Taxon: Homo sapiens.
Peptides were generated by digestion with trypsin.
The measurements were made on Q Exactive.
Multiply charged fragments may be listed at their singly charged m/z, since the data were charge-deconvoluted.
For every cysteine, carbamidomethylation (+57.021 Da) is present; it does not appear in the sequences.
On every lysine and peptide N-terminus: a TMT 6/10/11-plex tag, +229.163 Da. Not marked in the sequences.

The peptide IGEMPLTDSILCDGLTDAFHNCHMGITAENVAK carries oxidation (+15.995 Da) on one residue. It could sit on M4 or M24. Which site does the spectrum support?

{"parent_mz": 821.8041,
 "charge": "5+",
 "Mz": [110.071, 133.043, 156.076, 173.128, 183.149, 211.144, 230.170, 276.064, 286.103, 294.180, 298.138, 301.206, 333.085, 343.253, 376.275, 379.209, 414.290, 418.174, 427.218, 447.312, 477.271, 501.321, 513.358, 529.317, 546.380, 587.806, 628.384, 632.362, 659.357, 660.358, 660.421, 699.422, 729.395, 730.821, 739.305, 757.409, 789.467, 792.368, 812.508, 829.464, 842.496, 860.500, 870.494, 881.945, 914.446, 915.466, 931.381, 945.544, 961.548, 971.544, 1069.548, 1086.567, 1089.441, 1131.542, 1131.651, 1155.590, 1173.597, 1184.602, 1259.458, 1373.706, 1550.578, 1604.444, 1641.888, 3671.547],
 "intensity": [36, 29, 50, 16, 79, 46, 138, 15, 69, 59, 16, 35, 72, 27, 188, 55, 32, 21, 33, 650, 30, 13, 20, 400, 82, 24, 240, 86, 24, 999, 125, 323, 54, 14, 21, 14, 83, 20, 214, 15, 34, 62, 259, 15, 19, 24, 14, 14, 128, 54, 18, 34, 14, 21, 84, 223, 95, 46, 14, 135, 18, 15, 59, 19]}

Modification at M24 explains b4 at 660.358, b6 at 870.494 and b9 at 1173.597; modification at M4 does not. Site = M24; peptide = IGEMPLTDSILCDGLTDAFHNCHM(ox)GITAENVAK.

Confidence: 0.95
Ion assignments:
660.36	b4
447.31	y2
529.32	b3
870.49	b6
1155.59	b9-H2O
376.28	y1
230.17	whole tag
961.55	y7
660.42	y4
1173.60	b9
632.36	a4
1131.65	y9
789.47	y5
546.38	y3
183.15	int(PL-CO)
333.09	int(CDG)
860.50	y6
971.54	b7
211.14	int(PL)
110.07	imm H
1086.57	b8
842.50	y6-H2O
427.22	int(PLTD)
133.04	imm C(cam)
343.25	b1
276.06	int(CD)
757.41	b5
501.32	a3